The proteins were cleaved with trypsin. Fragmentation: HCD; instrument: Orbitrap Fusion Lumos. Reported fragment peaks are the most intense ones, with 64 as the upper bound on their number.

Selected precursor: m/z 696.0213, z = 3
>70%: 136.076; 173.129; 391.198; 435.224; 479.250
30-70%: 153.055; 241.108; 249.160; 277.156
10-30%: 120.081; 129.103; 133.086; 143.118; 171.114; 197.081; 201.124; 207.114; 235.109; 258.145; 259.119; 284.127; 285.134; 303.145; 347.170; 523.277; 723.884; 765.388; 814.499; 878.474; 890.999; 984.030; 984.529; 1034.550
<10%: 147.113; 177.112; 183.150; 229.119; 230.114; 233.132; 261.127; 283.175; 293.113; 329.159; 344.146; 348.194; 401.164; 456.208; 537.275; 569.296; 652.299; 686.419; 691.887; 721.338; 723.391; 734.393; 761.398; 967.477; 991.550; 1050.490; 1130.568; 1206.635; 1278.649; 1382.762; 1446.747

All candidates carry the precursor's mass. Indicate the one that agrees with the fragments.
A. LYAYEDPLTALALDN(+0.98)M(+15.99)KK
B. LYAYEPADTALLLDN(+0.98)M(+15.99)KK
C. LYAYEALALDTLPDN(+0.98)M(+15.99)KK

Answer: B, LYAYEPADTALLLDN(+0.98)M(+15.99)KK.

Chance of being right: 98%
Annotation:
147.11,y1+
537.28,y4+
652.30,y5+
765.39,y6+
878.47,y7+
991.55,y8+
1278.65,y11+
1446.75,y13+
723.88,y13++
277.16,b2+
348.19,b3+
129.10,y1-H2O+
523.28,y9-NH3++
1382.76,y13-CH4SO+
691.89,y13-CH4SO++
249.16,a2+
284.13,int. PAD
344.15,int. LDN(+0.98)
456.21,int. PADTA
569.30,int. PADTAL
136.08,Y immonium